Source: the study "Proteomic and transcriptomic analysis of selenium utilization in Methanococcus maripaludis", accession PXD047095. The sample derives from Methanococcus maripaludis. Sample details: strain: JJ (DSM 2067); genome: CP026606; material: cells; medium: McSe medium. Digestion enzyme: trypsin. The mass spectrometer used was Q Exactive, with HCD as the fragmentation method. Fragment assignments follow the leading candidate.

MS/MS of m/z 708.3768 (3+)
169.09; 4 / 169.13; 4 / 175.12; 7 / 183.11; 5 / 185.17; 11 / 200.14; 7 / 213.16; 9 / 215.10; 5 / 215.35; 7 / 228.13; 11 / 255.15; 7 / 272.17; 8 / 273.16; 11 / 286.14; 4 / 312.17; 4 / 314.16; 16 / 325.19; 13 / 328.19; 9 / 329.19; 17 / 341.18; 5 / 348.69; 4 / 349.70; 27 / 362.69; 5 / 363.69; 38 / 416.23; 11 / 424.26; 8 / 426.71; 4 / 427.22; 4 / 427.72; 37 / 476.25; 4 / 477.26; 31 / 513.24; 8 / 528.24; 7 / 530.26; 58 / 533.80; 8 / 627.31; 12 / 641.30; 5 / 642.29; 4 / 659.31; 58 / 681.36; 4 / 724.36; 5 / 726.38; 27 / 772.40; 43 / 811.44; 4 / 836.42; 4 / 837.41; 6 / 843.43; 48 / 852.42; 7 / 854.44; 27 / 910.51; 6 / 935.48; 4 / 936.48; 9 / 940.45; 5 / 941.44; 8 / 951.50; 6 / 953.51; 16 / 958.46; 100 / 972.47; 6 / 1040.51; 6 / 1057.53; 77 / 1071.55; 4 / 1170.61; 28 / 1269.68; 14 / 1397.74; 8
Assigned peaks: 175.12 is y1; 185.17 is int VL-CO; 200.14 is int VQ-CO; 213.16 is int VL; 215.10 is int VD; 228.13 is int VQ; 255.15 is y2-NH3; 272.17 is y2; 286.14 is int VDA; 312.17 is y3-NH3; 314.16 is b5 2+; 325.19 is int PVQ; 328.19 is int LVD; 329.19 is y3; 363.69 is b6 2+; 416.23 is y4; 424.26 is int PVQV; 427.72 is b7 2+; 477.26 is b8 2+; 530.26 is b4; 533.80 is b9 2+; 627.31 is b5; 641.30 is y6-H2O; 642.29 is y6-NH3; 659.31 is y6; 726.38 is b6; 772.40 is y7; 836.42 is b7-H2O; 837.41 is b7-NH3; 843.43 is y8; 854.44 is b7; 936.48 is b8-NH3; 940.45 is y9-H2O; 941.44 is y9-NH3; 953.51 is b8; 958.46 is y9; 1040.51 is y10-NH3; 1057.53 is y10; 1170.61 is y11; 1269.68 is y12; 1397.74 is y13
Peptide: TKE(cam)NPVQVLVDALENSGPR (confidence 25%); alternatively TK(cam)ENPVQVLVDALENSGPR (confidence 20%); alternatively (cam)-TKENPVQVLVDALENSGPR (confidence 20%)
The peaks do not settle the modification site.